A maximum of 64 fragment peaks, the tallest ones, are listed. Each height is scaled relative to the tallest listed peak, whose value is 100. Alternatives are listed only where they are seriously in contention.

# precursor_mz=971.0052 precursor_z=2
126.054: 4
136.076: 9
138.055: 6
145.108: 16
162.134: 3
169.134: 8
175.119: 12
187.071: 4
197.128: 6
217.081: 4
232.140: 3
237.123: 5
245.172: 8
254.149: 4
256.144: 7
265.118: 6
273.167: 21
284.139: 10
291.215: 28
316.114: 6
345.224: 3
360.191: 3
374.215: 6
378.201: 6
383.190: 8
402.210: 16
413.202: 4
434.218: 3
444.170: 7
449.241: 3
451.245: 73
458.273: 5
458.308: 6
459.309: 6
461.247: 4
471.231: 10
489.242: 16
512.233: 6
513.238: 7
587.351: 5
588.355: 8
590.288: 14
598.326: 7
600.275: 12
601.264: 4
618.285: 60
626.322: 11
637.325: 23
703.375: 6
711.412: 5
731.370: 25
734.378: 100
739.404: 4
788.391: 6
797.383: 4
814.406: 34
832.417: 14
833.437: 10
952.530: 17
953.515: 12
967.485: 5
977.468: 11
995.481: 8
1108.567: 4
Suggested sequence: [+144.1021]-QESEITYLVPWC[+57.0215]K[+144.1021]
Certainty: almost certain, 99%
Modified residues: an iTRAQ 4-plex tag on the N-terminus, carbamidomethylation on C12 and an iTRAQ 4-plex tag on K13
Elemental formula: C83[13C]6H137N19[15N]2O25S
Calculated monoisotopic mass: 1939.9957 Da
Error: +0.1 ppm
Bond coverage: 12 of 12
Organism: Mus musculus
Observed mass: 1939.996 Da
Order taken from the database: none
Annotated peaks: 136.076 imm Y | 145.108 cleaved tag | 169.134 VP-CO internal | 197.128 VP internal | 217.081 ES internal | 237.123 TY-CO internal | 245.172 a1 | 256.144 PW-CO internal | 265.118 TY internal | 273.167 b1 | 284.139 PW internal | 291.215 y1 | 360.191 ITY-H2O internal | 374.215 a2 | 378.201 ITY internal | 402.210 b2 | 434.218 y2-NH3 | 444.170 PWC[+57.0215] internal | 451.245 y2 | 461.247 a3 | 471.231 b3-H2O | 489.242 b3 | 590.288 a4 | 600.275 b4-H2O | 601.264 b4-NH3 | 618.285 b4 | 637.325 y3 | 703.375 a5 | 731.370 b5 | 734.378 y4 | 814.406 b6-H2O | 832.417 b6 | 967.485 a7 | 977.468 b7-H2O | 995.481 b7 | 1108.567 b8

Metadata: Sample organism: Mus musculus. Conditions of this sample: material: sperm; itraq mix: Cmtm4 knockout and wild type. Protease: trypsin. Instrument of acquisition: Q Exactive.